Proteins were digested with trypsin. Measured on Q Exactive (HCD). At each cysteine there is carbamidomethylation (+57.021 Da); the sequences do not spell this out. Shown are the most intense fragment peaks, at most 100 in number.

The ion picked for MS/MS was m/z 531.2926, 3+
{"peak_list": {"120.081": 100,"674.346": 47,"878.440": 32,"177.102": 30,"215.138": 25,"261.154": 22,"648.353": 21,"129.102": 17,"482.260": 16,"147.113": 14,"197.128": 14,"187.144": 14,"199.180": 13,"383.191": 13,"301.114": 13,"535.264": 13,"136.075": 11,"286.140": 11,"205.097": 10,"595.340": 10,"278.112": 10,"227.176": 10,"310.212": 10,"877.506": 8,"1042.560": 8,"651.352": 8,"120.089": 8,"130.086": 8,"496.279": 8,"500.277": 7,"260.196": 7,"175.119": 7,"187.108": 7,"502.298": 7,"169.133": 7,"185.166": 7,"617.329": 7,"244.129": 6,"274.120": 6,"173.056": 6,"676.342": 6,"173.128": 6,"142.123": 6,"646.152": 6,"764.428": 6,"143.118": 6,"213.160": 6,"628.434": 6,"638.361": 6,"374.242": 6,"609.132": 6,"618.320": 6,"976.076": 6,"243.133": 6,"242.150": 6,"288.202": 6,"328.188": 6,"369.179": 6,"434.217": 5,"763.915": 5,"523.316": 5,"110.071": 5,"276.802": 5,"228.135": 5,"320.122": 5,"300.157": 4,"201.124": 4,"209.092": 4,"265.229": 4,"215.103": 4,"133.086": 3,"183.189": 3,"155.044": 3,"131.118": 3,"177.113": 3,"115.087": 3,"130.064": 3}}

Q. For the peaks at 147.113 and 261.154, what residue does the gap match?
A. The separation is 114.041, consistent with asparagine (N) at residue mass 114.043.

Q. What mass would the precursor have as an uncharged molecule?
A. 1590.856 Da, calculated as (m/z − 1.00728) × 3.

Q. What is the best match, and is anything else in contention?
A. LTIVSTVGFGDQINK
Estimated confidence: confident, 99%
Runners-up: -

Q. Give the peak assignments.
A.
| m/z | ion |
|---|---|
| 120.081 | imm F |
| 674.346 | y6 |
| 878.440 | y8 |
| 177.102 | int. GF-CO |
| 215.138 | b2 |
| 261.154 | y2 |
| 129.102 | y1-H2O |
| 147.113 | y1 |
| 197.128 | b2-H2O |
| 187.144 | a2 |
| 301.114 | int. GDQ |
| 205.097 | int. GF |
| 310.212 | b3-H2O |
| 130.086 | y1-NH3 |
| 187.108 | int. VS |
| 502.298 | y4 |
| 185.166 | int. IV-CO |
| 617.329 | y5 |
| 244.129 | y2-NH3 |
| 173.056 | int. GD |
| 173.128 | int. TV-CO |
| 213.160 | int. IV |
| 374.242 | y3 |
| 242.150 | int. QI |
| 228.135 | int. IN |
| 320.122 | int. FGD |
| 300.157 | y5-H2O^2 |
| 201.124 | int. TV |